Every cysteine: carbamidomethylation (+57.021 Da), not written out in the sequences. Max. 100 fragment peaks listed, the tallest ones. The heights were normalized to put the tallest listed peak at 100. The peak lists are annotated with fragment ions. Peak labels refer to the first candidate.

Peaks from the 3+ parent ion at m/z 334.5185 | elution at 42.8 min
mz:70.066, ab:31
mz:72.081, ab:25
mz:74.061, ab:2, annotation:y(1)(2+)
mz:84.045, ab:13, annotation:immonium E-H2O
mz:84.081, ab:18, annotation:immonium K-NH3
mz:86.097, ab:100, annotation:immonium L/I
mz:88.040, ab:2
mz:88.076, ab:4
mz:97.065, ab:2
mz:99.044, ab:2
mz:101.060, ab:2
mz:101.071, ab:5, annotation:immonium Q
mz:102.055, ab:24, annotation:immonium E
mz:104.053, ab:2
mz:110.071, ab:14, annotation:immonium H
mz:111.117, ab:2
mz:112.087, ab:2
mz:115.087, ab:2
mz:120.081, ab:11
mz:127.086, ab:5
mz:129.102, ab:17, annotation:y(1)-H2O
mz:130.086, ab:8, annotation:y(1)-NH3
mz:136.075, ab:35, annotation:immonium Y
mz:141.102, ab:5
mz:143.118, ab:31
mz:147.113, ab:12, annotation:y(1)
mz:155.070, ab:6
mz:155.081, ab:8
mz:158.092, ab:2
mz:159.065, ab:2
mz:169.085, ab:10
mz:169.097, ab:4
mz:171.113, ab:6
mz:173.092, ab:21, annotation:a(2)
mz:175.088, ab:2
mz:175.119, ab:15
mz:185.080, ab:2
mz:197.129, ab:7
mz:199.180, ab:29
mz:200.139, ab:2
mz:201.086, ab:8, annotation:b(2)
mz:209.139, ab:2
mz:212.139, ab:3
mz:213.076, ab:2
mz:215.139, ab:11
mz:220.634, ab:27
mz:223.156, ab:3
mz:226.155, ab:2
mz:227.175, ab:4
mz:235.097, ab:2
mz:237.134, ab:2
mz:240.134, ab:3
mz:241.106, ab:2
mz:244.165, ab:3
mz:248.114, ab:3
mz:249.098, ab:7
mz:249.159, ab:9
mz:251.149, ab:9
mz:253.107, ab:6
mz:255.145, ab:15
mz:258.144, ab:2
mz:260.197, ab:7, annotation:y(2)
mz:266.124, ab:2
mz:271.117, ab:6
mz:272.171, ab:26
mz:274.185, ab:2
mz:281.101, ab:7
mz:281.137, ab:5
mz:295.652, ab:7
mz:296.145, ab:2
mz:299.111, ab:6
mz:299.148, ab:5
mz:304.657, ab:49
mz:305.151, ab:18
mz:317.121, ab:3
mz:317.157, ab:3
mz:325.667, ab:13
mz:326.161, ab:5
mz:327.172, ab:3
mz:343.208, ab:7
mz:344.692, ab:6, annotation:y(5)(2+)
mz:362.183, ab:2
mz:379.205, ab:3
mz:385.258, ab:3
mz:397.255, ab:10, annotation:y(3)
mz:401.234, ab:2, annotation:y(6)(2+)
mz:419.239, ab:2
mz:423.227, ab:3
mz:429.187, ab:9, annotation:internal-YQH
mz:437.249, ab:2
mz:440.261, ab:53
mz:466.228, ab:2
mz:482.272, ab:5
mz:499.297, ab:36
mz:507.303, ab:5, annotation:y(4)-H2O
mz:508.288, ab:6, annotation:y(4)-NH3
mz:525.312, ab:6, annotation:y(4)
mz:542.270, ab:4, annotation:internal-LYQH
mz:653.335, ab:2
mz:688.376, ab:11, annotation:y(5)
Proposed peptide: AELYQHLK
Posterior probability: 0.99
Competing matches: n/a
Mods: none
Explained intensity: 35%
Cleavages seen: 6 of 7
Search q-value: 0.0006
Protein match: Integrator complex subunit 13 (IntS13, Q8QZV7)
Protein positions: 683-690

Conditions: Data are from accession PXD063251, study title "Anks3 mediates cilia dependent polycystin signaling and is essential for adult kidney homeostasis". Derived from Mus musculus. Sample details: strain: Pkd1 flox/flox; Pax8rtTA; TetOCre; material: primary kidney cell culture; extract: anti-Anks3 immunoprecipitate, 75 kDa gel band. The proteins had been digested by trypsin. What were the spectra measured on? Q Exactive Plus.